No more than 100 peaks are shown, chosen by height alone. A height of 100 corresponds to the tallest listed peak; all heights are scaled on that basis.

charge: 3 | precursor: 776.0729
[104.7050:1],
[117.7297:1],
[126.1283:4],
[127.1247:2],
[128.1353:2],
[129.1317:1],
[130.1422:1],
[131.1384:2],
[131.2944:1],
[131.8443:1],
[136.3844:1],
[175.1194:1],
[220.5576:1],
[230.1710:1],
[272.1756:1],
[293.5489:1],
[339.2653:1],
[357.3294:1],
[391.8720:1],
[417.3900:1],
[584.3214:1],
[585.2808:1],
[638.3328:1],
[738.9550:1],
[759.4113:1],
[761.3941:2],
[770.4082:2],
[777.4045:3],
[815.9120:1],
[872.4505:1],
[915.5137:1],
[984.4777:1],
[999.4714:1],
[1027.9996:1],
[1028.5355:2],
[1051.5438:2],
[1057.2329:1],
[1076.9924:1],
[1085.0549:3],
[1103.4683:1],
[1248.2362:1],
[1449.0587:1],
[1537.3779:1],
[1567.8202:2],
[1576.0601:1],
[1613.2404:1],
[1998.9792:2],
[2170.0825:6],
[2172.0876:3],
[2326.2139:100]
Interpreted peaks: 175.1194 -> y_1+, 272.1756 -> y_2+, 584.3214 -> y_5+, 1051.5438 -> y_9+, 1567.8202 -> y_13+, 999.4714 -> y_17++, 759.4113 -> b_5+, 638.3328 -> b_9++, 770.4082 -> parent-NH3+++, 2326.2139 -> parent+, 230.1710 -> cleaved tag, 126.1283 -> tag reporter, 127.1247 -> tag reporter, 128.1353 -> tag reporter, 129.1317 -> tag reporter, 130.1422 -> tag reporter, 131.1384 -> tag reporter
Leading candidate: (+229.16)-VETAEVC(+71.04)SRPQELPQSPR
Est. probability: 60%
Observed mass: 2325.197 Da

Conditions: The biological source of the sample is Mus musculus. Myelin purified from brain by sucrose gradient; acetone precipitation, DTT reduction, acrylamide alkylation, trypsin digestion, TMTsixplex labelling, OFFGEL fractionation (12 fractions), StageTip desalting; Easy-nLC C18 60 min gradient, Orbitrap Velos HCD top10. Recorded for this sample: material: brain myelin; mixed conditions: wild type and FA2H knockout at 6, 13 and 17 months. The peptides result from digestion with trypsin. The mass spectrometer was LTQ Orbitrap Velos. Note that fragments of known charge are reported as if singly charged.